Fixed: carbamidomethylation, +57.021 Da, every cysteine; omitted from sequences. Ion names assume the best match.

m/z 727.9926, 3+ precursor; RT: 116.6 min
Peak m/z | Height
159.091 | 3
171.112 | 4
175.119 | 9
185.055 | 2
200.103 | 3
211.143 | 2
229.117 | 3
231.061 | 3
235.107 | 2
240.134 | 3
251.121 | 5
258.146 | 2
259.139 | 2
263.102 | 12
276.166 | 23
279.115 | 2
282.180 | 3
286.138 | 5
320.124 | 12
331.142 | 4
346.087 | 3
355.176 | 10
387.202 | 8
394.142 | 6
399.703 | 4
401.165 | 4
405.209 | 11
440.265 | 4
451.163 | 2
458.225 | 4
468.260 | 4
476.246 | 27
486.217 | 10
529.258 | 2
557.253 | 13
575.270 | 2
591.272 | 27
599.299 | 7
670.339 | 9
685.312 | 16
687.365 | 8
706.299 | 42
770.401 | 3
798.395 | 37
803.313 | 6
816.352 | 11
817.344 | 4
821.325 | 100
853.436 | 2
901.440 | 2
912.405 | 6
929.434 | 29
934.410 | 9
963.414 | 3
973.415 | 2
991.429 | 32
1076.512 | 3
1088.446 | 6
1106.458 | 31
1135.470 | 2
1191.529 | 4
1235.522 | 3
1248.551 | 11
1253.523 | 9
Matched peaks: 175.119: y(1) +R, 276.166: y(2) +T, 405.209: y(3) +E, 476.246: y(4) +A, 591.272: y(5) +D, 706.299: y(6) +D, 821.325: y(7) +D, 934.410: y(8) +L, 991.429: y(9) +G, 1106.458: y(10) +D, 1253.523: y(11) +F, 211.143: b(2) +IP, 282.180: b(3) +A, 468.260: b(4) +W, 599.299: b(5) +M, 670.339: b(6) +A, 798.395: b(7) +Q, 929.434: b(8) +M, 1076.512: b(9) +F, 1191.529: b(10) +D, 1248.551: b(11) +G, 259.139: y(2)-17, 387.202: y(3)-18, 803.313: y(7)-18, 973.415: y(9)-18, 1088.446: y(10)-18, 1235.522: y(11)-18, 912.405: b(8)-17, 440.265: a(4), 770.401: a(7), 901.440: a(8), 171.112: int(GL), 200.103: int(AQ), 229.117: int(LD), 231.061: int(DD), 235.107: int(FD-28), 251.121: int(MF-28), 263.102: int(FD), 279.115: int(MF), 286.138: int(DGL), 320.124: int(FDG), 331.142: int(MAQ), 346.087: int(DDD), 355.176: int(PAW), 394.142: int(MFD), 401.165: int(DGLD), 451.163: int(MFDG), 486.217: int(PAWM), 557.253: int(PAWMA), 685.312: int(PAWMAQ), 159.091: W immonium
Match: IPAWMAQMFDGLDDDAETR
Probability correct: 0.99
Next best: none in contention
PTMs: none | Formula: C94H140N24O32S2 | Mass error: +2.4 ppm | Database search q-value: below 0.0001 | Source protein: 5,10-methylenetetrahydrofolate reductase (metF, P0AEZ1) | Residues: 231-249 | Taxon: Escherichia coli | Measured neutral mass: 2180.956 Da | Order not fixed by the main ion series: I1-P2

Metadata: Biological source: Escherichia coli. Recorded for this sample: strain: K-12; material: cell pellet; medium: M9 minimal medium with glucose. Digestion: trypsin. Run on Q Exactive Plus, fragmented with HCD.